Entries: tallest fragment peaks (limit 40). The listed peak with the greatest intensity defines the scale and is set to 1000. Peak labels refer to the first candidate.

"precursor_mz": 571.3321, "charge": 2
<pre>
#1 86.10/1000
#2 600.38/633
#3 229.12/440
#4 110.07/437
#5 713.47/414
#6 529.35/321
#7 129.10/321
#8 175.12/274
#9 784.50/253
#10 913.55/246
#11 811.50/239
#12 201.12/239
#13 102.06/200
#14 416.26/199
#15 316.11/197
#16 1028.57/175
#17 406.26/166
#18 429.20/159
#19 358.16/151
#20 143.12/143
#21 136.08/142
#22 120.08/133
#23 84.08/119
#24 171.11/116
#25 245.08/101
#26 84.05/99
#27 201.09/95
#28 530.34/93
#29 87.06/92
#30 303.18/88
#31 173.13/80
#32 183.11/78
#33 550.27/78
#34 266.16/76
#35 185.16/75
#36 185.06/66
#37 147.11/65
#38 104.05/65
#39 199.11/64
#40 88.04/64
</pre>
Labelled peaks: 175.12 is y1; 303.18 is y2; 416.26 is y3; 529.35 is y4; 600.38 is y5; 713.47 is y6; 784.50 is y7; 913.55 is y8; 1028.57 is y9; 229.12 is b2; 358.16 is b3; 429.20 is b4; 201.12 is a2; 201.09 is EA internal; 245.08 is DE internal; 316.11 is DEA internal; 84.05 is immonium E-H2O; 86.10 is immonium L/I; 88.04 is immonium D; 102.06 is immonium E
Shortlist:
1) LDEALALIQR (high, 99%)
Chemical formula: C50H88N14O16; Matched intensity: 67%; Cleavages seen: 9 of 9; Species: Paracoccus denitrificans; Neutral mass: 1140.650 Da

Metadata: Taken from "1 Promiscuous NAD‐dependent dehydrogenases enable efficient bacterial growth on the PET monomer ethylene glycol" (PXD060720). The material is from Paracoccus denitrificans SD1. Recorded for this sample: material: cells. The peptides result from digestion with trypsin. Acquisition details: instrument Orbitrap Exploris 480, fragmentation HCD.